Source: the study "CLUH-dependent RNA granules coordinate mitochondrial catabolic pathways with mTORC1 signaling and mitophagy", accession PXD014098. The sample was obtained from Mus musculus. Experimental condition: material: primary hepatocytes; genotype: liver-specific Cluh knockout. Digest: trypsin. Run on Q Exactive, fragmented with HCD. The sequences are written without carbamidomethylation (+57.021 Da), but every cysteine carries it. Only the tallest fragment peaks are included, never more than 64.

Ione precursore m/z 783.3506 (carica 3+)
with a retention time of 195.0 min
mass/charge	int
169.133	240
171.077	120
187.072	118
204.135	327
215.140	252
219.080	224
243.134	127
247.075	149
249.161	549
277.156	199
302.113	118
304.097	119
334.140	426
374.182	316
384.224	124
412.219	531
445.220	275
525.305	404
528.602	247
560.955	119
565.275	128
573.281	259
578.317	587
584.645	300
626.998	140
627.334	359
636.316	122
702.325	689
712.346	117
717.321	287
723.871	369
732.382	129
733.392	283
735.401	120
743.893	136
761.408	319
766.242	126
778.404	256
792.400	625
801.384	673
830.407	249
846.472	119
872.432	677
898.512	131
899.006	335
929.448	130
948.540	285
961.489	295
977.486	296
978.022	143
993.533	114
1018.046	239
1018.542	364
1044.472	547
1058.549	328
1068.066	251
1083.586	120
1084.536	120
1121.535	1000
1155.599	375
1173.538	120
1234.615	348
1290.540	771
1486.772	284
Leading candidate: SPNIIMSDADMDWAVEQAHFA (0.99)
Mods: none | Chemical formula: C102H150N26O34S2 | Error: +2.1 ppm | Explained intensity: 30% | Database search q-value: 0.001 | Protein match: Aldehyde dehydrogenase, mitochondrial (Aldh2, P47738) | Protein positions: 292-312 | Cleavage: one end was not made by the enzyme
Fragment annotation: y3 (374.18), a4 (384.22), b4 (412.22), y4 (445.22), b5 (525.31), y5 (573.28), y6 (702.33), y7 (801.38), y8 (872.43), b9 (929.45), b10 (1044.47), y10 (1173.54), b12 (1290.54)